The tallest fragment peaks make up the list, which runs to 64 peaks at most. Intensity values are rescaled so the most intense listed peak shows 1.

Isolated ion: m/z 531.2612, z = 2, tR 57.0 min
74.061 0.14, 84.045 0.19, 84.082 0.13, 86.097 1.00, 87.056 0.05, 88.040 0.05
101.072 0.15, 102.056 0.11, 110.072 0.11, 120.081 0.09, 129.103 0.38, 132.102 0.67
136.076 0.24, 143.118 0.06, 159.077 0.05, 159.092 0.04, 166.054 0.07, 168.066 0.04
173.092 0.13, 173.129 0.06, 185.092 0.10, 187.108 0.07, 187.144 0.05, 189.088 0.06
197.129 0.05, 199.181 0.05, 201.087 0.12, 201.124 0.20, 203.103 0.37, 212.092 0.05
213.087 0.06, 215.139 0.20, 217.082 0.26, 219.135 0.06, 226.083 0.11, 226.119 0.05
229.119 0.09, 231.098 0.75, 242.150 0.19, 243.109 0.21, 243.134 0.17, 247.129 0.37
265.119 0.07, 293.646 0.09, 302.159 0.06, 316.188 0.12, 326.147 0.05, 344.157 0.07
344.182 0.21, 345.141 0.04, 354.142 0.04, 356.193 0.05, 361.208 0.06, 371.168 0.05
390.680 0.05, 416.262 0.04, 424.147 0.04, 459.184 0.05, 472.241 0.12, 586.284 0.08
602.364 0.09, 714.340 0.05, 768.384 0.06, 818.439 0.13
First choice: TEIQNQTDL
Certainty: 99%
Chemical formula: C43H72N12O19 | Theoretical neutral mass: 1060.5037 Da | Error: +3.9 ppm | Matched intensity: 66% | Bond coverage: 7 of 8 | Precursor neutral mass: 1060.508 Da | Order not fixed by the main ion series: T1-E2
Annotation: 132.102 y1 +L | 247.129 y2 +D | 231.098 b2 +TE | 344.182 b3 +I | 472.241 b4 +Q | 586.284 b5 +N | 714.340 b6 +Q | 229.119 y2-H2O | 213.087 b2-H2O | 74.061 a1 | 203.103 a2 | 316.188 a3 | 189.088 internal TD-CO | 215.139 internal EI-CO | 217.082 internal TD | 242.150 internal IQ | 243.109 internal QN | 243.134 internal EI | 326.147 internal NQT-H2O | 344.157 internal NQT | 345.141 internal QTD | 356.193 internal IQN | 371.168 internal QNQ | 459.184 internal NQTD | 84.045 Imm-E-H2O | 86.097 Imm-L/I | 87.056 Imm-N | 88.040 Imm-D | 101.072 Imm-Q | 102.056 Imm-E

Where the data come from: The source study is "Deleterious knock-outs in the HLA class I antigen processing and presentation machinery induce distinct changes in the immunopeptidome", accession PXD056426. Source species: Homo sapiens. Conditions of this sample: strain: HAP1; material: cultured cells; extract: HLA class I immunopeptides (W6/32 immunoprecipitation). Enzyme: none (no digestion step). The measurements used Q Exactive HF as the mass spectrometer and HCD for fragmentation.